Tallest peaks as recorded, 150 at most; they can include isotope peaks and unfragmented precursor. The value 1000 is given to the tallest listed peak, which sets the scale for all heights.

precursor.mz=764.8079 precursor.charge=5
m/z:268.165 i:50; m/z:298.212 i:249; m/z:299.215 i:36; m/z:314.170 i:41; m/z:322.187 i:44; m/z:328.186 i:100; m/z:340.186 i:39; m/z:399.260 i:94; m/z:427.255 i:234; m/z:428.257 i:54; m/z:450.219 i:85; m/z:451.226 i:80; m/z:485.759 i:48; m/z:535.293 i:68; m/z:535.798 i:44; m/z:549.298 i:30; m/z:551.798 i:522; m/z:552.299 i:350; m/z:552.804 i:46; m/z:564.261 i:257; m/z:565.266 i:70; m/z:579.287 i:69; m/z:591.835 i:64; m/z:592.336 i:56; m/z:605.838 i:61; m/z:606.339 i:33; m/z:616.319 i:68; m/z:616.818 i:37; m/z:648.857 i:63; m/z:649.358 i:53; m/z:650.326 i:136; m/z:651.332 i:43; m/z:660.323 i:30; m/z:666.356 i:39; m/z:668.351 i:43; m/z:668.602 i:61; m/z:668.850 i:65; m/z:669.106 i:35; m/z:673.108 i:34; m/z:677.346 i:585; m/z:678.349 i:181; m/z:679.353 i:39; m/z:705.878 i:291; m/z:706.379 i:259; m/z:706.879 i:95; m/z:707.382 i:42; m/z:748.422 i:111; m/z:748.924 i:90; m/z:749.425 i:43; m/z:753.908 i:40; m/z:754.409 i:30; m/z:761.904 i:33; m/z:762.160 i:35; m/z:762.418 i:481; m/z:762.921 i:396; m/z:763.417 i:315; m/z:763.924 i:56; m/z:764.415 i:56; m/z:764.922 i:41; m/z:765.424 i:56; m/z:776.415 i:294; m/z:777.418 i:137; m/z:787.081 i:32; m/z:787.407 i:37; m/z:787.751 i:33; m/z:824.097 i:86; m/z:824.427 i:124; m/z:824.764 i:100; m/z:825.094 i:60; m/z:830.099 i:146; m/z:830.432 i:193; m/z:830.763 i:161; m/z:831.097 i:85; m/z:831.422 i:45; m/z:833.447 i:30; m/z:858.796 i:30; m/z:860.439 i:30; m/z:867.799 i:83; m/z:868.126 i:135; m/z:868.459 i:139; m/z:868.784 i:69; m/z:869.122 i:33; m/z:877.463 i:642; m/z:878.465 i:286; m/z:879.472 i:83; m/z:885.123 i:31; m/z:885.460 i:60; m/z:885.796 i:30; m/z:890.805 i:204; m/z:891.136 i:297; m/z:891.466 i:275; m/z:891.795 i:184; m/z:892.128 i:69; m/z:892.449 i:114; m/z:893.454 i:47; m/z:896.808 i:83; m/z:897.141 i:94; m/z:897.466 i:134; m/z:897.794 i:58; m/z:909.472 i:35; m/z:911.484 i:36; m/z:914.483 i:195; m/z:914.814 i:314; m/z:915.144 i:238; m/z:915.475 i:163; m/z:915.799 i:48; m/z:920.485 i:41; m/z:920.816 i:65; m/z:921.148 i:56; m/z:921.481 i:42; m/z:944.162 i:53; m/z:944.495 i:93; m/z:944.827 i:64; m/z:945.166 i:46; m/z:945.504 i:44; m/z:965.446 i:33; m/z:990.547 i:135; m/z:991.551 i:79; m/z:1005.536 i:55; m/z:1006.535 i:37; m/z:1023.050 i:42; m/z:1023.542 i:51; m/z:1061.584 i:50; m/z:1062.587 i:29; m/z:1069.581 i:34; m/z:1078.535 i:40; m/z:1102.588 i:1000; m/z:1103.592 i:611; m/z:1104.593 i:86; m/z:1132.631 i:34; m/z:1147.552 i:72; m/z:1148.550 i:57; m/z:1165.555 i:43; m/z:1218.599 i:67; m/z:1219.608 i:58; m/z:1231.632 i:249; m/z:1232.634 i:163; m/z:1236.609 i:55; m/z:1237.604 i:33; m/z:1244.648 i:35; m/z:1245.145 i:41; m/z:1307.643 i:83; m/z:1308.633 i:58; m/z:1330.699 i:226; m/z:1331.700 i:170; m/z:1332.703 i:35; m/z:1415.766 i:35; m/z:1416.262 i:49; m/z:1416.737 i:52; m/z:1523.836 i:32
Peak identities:
b3	314.170
internal ELP	340.186
y4	450.219
b9++	485.759
b10++	535.293
b10++ iso1	535.798
y5	564.261
y5 iso1	565.266
b11++	591.835
b11++ iso1	592.336
b12++	648.857
b12++ iso1	649.358
y6-NH3	660.323
y6	677.346
y6 iso1	678.349
y6 iso2	679.353
b13++	705.878
b13++ iso1	706.379
b13++ iso2	706.879
b13++ iso3	707.382
b14-NH3++	753.908
b14-NH3++ iso1	754.409
b14++	762.418
b14++ iso1	762.921
b14++ iso2	763.417
b14++ iso3	763.924
y7	776.415
y7 iso1	777.418
b23+++	830.099
b23+++ iso1	830.432
b23+++ iso2	830.763
b23+++ iso3	831.097
b8	833.447
y8-NH3	860.439
b24+++	867.799
y8	877.463
y8 iso1	878.465
y8 iso2	879.472
b25+++	896.808
b25+++ iso1	897.141
b26+++	920.485
b26+++ iso1	920.816
b26+++ iso2	921.148
b26+++ iso3	921.481
b27+++	944.162
b27+++ iso1	944.495
b27+++ iso2	944.827
b27+++ iso3	945.166
y9	990.547
y9 iso1	991.551
b19++	1023.050
y10	1061.584
y10 iso1	1062.587
b10	1069.581
y11	1132.631
b23++	1244.648
b23++ iso1	1245.145
y27-H2O++	1416.737
b14	1523.836
Call: AELPSHVVHVLNNLPTSVHPMSQLSAAITVLNSESK (confident)
PTMs: none
Formula: C167H275N47O53S
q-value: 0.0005
Observed mass: 3819.003 Da
Order not fixed by the main ion series: A1-L3, P4-V8, P15-H19, P20-Q23, S33-K36

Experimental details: Derived from Psylliodes chrysocephalus. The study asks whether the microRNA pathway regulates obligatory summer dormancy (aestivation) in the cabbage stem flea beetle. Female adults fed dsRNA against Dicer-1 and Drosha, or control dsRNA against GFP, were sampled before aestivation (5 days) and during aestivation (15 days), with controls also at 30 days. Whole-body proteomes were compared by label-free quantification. Sample conditions: material: whole body, adult females (pool of 4). The proteins underwent trypsin digestion. Instrument: Q Exactive; fragmentation: HCD.